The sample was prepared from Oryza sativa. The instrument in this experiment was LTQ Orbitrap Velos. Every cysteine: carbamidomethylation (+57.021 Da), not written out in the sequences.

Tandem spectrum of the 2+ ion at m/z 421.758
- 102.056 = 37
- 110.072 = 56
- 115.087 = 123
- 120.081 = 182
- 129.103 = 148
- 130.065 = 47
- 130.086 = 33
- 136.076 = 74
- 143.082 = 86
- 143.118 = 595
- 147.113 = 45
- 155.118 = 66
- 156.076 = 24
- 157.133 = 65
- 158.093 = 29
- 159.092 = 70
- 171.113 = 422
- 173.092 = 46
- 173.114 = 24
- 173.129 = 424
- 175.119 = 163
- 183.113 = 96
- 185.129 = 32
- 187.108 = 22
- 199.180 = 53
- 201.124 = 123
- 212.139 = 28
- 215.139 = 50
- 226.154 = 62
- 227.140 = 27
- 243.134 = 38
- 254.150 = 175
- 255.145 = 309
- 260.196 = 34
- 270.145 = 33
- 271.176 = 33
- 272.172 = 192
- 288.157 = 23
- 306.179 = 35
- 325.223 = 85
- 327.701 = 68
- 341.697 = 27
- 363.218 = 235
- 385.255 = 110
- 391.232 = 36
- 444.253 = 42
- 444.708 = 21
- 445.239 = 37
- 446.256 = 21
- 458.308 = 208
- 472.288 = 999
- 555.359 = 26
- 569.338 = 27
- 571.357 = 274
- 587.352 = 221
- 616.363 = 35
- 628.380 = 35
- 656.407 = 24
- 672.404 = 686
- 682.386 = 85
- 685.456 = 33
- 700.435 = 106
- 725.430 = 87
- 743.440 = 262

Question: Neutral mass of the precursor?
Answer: 841.501 Da, calculated as (m/z − 1.00728) × 2.

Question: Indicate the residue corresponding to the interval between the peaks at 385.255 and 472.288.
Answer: The gap is 87.033, which matches serine (S), residue mass 87.032.

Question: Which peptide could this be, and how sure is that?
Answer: VTK[Acetyl]SLPR, probability 99%

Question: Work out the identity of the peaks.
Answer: imm(K(ac)) (143.118) | y1-NH3 (158.093) | a2 (173.129) | y1 (175.119) | b2-H2O (183.113) | b2 (201.124) | y2-NH3 (255.145) | y2 (272.172) | y6-H2O++ (363.218) | y3 (385.255) | y4 (472.288) | y6-H2O (725.430) | y6 (743.440)

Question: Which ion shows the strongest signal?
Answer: The ion y4 accounts for m/z 472.288: the last 4 residues (SLPR), charge 1+.

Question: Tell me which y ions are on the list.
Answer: y1, y2, y3, y4 and y6.